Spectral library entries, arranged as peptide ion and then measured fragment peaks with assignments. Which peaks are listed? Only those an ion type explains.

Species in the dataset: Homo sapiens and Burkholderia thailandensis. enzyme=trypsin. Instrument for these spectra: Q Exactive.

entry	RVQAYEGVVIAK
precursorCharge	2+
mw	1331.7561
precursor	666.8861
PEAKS
101.107 : 1.4% = immonium K
129.102 : 40.5% = y1-H2O
130.086 : 19.8% = y1-NH3
136.076 : 2.5% = immonium Y
147.113 : 49.4% = y1
157.134 : 2.0% = internal-IA-CO
185.129 : 2.3% = internal-IA
185.165 : 3.3% = internal-VI-CO
200.140 : 11.5% = y2-H2O
201.124 : 4.3% = y2-NH3
213.160 : 3.9% = internal-VI
218.150 : 70.5% = y2
284.197 : 2.4% = internal-VIA
313.225 : 1.3% = y3-H2O
331.234 : 32.3% = y3
374.191 : 2.7% = b6²⁺
384.233 : 2.9% = b3
402.704 : 12.1% = b7²⁺
430.303 : 10.5% = y4
452.237 : 25.4% = b8²⁺
455.273 : 2.2% = b4
501.772 : 18.0% = b9²⁺
558.319 : 2.5% = b10²⁺
558.816 : 3.2% = b10²⁺ isotope
586.393 : 4.9% = y6
593.833 : 1.9% = b11²⁺
618.339 : 4.1% = b5
658.374 : 10.5% = precursor-NH3²⁺
730.348 : 1.4% = b6-NH3
747.378 : 10.7% = b6
787.374 : 2.2% = b7-NH3
804.401 : 42.2% = b7
875.473 : 14.1% = a8
878.499 : 2.0% = y8
886.439 : 3.0% = b8-NH3
903.470 : 73.4% = b8
974.543 : 26.9% = a9
1002.538 : 100.0% = b9
1087.627 : 24.9% = a10
1115.622 : 42.1% = b10
1158.661 : 12.7% = y11-H2O
1186.660 : 27.7% = b11
P(correct): 0.99

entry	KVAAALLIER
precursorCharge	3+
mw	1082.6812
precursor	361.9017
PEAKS
112.088 : 3.1% = immonium R-NH3
115.087 : 2.4% = internal-AA-CO
143.082 : 2.7% = internal-AA
143.118 : 2.7% = internal-VA-CO
158.093 : 5.2% = y1-NH3
171.113 : 1.6% = internal-VA
175.119 : 53.4% = y1
199.181 : 16.8% = internal-LL-CO
200.177 : 3.7% = a2
209.126 : 5.7% = y3²⁺
210.161 : 1.3% = b2-H2O
214.119 : 6.3% = internal-AAA
215.139 : 4.2% = internal-IE-CO
227.175 : 5.9% = internal-LL
242.150 : 2.5% = internal-VAA
243.134 : 3.6% = internal-IE
256.166 : 1.6% = internal-AAL
265.669 : 3.3% = y4²⁺
271.212 : 5.4% = a3
281.197 : 1.7% = b3-H2O
282.181 : 1.7% = b3-NH3
286.152 : 2.7% = y2-H2O
287.135 : 8.8% = y2-NH3
299.208 : 7.2% = b3
304.162 : 41.7% = y2
313.187 : 3.6% = internal-VAAA
327.203 : 12.0% = internal-AAAL
342.252 : 3.2% = a4
370.246 : 8.6% = b4
400.219 : 4.4% = y3-NH3
413.288 : 13.3% = a5
417.246 : 100.0% = y3
423.273 : 2.1% = b5-H2O
441.282 : 40.1% = b5
513.306 : 1.9% = y4-NH3
526.372 : 14.5% = a6
530.330 : 57.2% = y4
536.353 : 1.6% = b6-H2O
554.367 : 37.5% = b6
639.455 : 1.9% = a7
643.411 : 4.8% = y5
667.451 : 4.9% = b7
P(correct): 0.99

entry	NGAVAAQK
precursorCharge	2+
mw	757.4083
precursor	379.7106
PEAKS
101.071 : 18.7% = immonium Q
115.087 : 4.7% = internal-AA-CO
129.066 : 6.9% = internal-GA
129.102 : 56.1% = y1-H2O
130.086 : 16.8% = y1-NH3
143.082 : 6.6% = internal-AA
143.118 : 12.8% = internal-AV-CO
144.077 : 21.0% = a2
147.113 : 26.6% = y1
171.113 : 20.1% = internal-AV
172.072 : 47.9% = b2
200.103 : 15.1% = internal-AQ
215.113 : 8.3% = a3
226.082 : 19.2% = b3-NH3
228.133 : 5.7% = internal-GAV
242.150 : 7.3% = internal-AVA
243.109 : 50.1% = b3
257.160 : 14.2% = y2-H2O
258.144 : 26.4% = y2-NH3
258.661 : 7.8% = y5²⁺
271.140 : 13.2% = internal-AAQ
275.170 : 17.9% = y2
324.166 : 7.3% = b4-H2O
342.177 : 7.3% = b4
346.208 : 53.5% = y3
370.210 : 5.5% = internal-VAAQ
370.705 : 11.4% = precursor-H2O²⁺
417.245 : 100.0% = y4
516.315 : 87.1% = y5
587.349 : 19.0% = y6
644.372 : 21.9% = y7
P(correct): 0.99

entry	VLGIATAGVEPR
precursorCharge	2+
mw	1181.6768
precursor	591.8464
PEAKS
112.087 : 1.1% = immonium R-NH3
143.118 : 16.9% = internal-LG-CO
155.082 : 2.1% = internal-AT-H2O
157.134 : 1.9% = internal-IA-CO
158.093 : 1.9% = y1-NH3
171.113 : 7.8% = internal-LG
173.092 : 2.1% = internal-AT
175.119 : 6.3% = y1
185.130 : 2.5% = internal-IA
185.165 : 70.6% = a2
213.160 : 42.3% = b2
242.150 : 7.7% = internal-GIA
255.145 : 7.3% = y2-NH3
270.181 : 56.4% = b3
272.172 : 39.0% = y2
284.197 : 5.7% = internal-LGI
343.199 : 1.8% = internal-GIAT
355.232 : 5.3% = internal-LGIA
355.271 : 20.5% = a4
383.265 : 5.2% = b4
391.711 : 3.8% = y8-H2O²⁺
401.214 : 4.9% = y3
426.308 : 2.2% = a5
448.254 : 2.1% = y9-H2O²⁺
454.301 : 2.9% = b5
476.764 : 5.6% = y10-H2O²⁺
500.283 : 3.9% = y4
533.305 : 2.5% = y11-H2O²⁺
537.338 : 1.8% = b6-H2O
557.305 : 31.6% = y5
583.329 : 1.0% = precursor-NH3²⁺
628.342 : 25.7% = y6
729.389 : 47.6% = y7
782.413 : 6.3% = y8-H2O
800.427 : 100.0% = y8
913.509 : 7.8% = y9
952.523 : 4.1% = y10-H2O
970.533 : 73.7% = y10
1083.608 : 3.3% = y11
P(correct): 0.99